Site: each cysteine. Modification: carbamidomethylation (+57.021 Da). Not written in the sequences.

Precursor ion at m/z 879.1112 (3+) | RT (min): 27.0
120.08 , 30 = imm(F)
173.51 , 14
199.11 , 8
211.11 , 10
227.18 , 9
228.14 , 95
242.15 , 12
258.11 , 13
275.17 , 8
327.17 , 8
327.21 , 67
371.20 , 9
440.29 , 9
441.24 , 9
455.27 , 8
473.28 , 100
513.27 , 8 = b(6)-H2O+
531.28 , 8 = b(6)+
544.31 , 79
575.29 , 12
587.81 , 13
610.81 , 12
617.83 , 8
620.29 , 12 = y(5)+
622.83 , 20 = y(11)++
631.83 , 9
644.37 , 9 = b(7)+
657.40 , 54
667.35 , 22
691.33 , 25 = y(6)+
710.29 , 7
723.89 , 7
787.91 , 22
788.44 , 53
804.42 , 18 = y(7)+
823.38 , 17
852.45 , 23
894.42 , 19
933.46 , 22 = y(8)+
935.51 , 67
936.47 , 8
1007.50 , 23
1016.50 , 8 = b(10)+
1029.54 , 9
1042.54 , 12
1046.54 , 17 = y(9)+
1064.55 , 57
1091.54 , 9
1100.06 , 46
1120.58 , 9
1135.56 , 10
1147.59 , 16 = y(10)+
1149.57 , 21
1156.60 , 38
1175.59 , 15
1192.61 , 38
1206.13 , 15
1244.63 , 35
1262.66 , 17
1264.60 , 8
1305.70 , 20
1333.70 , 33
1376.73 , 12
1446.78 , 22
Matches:
1. IGTSTAIEQDIDFPTLEIANEETK	fairly confident
Formula: C114H183N27O44; Calculated mass: 2634.2912 Da; Precursor mass error: +7.8 ppm; Share of listed intensity explained: 13%; Bond coverage: 10 of 23; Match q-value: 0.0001; Taxon: Saccharomyces cerevisiae; Precursor neutral mass: 2634.312 Da; Residues whose order the peaks leave open: I1-A6, E8-D10, I11-F13, N20-K24

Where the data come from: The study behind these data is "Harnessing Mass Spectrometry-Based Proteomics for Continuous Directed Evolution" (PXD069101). Sample organism: Saccharomyces cerevisiae. Yeast OrthoRep populations carrying the Arabidopsis methionine synthases AtMS1 or AtMS2 were continuously evolved under rising selenomethionine in methionine-free medium. Label-free untargeted proteomics compared evolved with unevolved (starter) populations of each enzyme to assess target enzyme abundance and host methionine metabolic adaptation. Sample details: method: nano C18 LC, Orbitrap Fusion DDA, label-free. The proteins were cleaved with trypsin. Ions fragmented via HCD.